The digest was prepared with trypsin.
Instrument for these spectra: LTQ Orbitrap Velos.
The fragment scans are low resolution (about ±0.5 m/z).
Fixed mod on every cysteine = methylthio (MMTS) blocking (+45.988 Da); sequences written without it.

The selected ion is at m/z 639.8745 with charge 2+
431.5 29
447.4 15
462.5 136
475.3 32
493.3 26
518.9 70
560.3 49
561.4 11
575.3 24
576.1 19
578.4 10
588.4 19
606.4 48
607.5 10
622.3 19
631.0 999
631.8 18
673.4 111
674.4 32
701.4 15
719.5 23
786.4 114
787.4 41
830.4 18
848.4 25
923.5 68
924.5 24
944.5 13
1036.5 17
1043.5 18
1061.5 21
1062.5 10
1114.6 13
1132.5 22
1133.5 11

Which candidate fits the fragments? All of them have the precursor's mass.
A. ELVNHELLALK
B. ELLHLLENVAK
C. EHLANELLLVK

Answer: B
Counting the matched b and y ions gives 4 for A, 15 for B and 2 for C.

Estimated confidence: 0.99
Ions assigned: 462.5 = y8++, 475.3 = b4-H2O, 493.3 = b4, 518.9 = y9++, 560.3 = y5, 561.4 = y5 M+1, 575.3 = y10++, 606.4 = b5, 607.5 = b5 M+1, 631.0 = prec-H2O++, 673.4 = y6, 674.4 = y6 M+1, 719.5 = b6, 786.4 = y7, 787.4 = y7 M+1, 848.4 = b7, 923.5 = y8, 924.5 = y8 M+1, 1061.5 = b9, 1062.5 = b9 M+1